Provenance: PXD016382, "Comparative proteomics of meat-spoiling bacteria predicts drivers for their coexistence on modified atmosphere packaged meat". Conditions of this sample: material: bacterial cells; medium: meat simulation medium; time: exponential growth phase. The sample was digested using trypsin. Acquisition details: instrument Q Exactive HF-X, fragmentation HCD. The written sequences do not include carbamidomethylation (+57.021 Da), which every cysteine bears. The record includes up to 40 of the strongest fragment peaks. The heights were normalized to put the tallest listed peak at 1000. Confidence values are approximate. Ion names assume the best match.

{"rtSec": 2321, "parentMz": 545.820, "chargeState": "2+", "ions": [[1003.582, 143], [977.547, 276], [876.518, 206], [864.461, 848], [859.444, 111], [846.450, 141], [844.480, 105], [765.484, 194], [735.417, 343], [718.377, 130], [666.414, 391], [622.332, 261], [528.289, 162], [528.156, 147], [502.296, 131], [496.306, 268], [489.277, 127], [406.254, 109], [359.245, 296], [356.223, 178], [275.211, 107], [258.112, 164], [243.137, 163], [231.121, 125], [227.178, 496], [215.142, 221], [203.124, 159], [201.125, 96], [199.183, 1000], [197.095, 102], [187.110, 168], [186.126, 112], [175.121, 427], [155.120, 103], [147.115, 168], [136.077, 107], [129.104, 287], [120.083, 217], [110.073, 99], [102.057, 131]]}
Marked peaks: 147.115 = y1 | 275.211 = y2 | 406.254 = y3 | 622.332 = y5 | 735.417 = y6 | 864.461 = y7 | 977.547 = y8 | 489.277 = y8²⁺ | 227.178 = b2 | 356.223 = b3 | 129.104 = y1-H2O | 846.450 = y7-H2O | 199.183 = a2 | 201.125 = int. IS | 215.142 = int. LE-CO | 243.137 = int. LE | 102.057 = immonium E
Shortlist:
#1 ILEISEMKK (near certain)
PTMs: none
Elemental formula: C48H87N11O15S
Calculated monoisotopic mass: 1089.6104 Da
Bond coverage: 7 of 8
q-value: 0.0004
Protein: DEAD/DEAH box helicase (RAK27_08325, A0AAW9K1C6)
Location: 125-133
Protein's organism: Carnobacterium maltaromaticum